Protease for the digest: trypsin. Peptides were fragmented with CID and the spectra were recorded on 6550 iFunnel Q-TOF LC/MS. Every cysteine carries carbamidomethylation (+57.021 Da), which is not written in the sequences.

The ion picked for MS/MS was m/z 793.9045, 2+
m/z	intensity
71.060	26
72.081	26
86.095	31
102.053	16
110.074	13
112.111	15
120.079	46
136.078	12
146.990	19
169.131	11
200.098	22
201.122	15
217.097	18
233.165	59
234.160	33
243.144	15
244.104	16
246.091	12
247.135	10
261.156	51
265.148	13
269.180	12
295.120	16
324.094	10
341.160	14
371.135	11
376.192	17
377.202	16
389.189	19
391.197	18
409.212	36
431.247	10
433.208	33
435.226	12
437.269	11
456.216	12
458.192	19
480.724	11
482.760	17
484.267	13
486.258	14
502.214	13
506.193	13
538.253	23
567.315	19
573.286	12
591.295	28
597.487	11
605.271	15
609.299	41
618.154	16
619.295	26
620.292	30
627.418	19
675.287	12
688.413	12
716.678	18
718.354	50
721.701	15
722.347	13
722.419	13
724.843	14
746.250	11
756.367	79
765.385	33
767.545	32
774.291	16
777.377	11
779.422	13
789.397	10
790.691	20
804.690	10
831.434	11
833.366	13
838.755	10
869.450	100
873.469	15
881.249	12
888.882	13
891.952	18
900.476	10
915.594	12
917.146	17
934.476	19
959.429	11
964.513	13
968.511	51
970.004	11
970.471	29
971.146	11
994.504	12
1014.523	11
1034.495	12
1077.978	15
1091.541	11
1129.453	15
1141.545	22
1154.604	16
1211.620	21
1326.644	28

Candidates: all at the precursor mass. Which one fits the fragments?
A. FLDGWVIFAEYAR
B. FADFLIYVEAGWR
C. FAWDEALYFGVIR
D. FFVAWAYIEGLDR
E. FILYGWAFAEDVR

Choice A (FLDGWVIFAEYAR). Matching the b and y ions to the spectrum gives 16 for A, 0 for B, 0 for C, 0 for D and 2 for E.

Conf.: very high
Annotation: 409.212 -> y3, 538.253 -> y4, 609.299 -> y5, 756.367 -> y6, 869.450 -> y7, 435.226 -> y7++, 968.511 -> y8, 1154.604 -> y9, 1211.620 -> y10, 1326.644 -> y11, 261.156 -> b2, 376.192 -> b3, 433.208 -> b4, 619.295 -> b5, 718.354 -> b6, 831.434 -> b7, 591.295 -> y5-H2O, 243.144 -> b2-H2O, 233.165 -> a2, 72.081 -> imm. V, 86.095 -> imm. L/I, 102.053 -> imm. E, 120.079 -> imm. F, 136.078 -> imm. Y